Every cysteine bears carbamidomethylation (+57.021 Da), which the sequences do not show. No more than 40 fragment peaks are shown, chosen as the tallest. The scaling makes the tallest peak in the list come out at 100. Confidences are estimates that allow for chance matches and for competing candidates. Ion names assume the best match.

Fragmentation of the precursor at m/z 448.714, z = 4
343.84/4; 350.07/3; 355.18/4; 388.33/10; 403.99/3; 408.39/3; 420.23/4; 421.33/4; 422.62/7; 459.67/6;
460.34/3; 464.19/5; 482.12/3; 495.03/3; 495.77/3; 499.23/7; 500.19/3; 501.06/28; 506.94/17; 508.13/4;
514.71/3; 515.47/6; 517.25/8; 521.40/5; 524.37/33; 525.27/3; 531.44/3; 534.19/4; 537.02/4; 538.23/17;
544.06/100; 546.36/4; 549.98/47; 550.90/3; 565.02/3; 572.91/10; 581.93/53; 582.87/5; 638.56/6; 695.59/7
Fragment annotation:
y8++	524.37
y9++ +D	581.93
y9+++	388.33
y12+++ +ENL	506.94
y13+++ +E	549.98
b5+	517.25
Peptide candidates:
#1 GSEENLDETREQKEK, 99%
Modified residues: none; Elemental formula: C71H118N22O32; Explained intensity: 38%; Backbone bonds with an ion: 5 of 14; Precursor neutral mass: 1790.827 Da

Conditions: The study covers Mus musculus and Rattus norvegicus. The sample: material: brain membrane fraction; treatment: affinity purification with anti-RTN4R; method: Orbitrap Elite, CID top10. Proteins were subjected to digestion with trypsin. Fragment masses are of low resolution, good to about 0.5 m/z.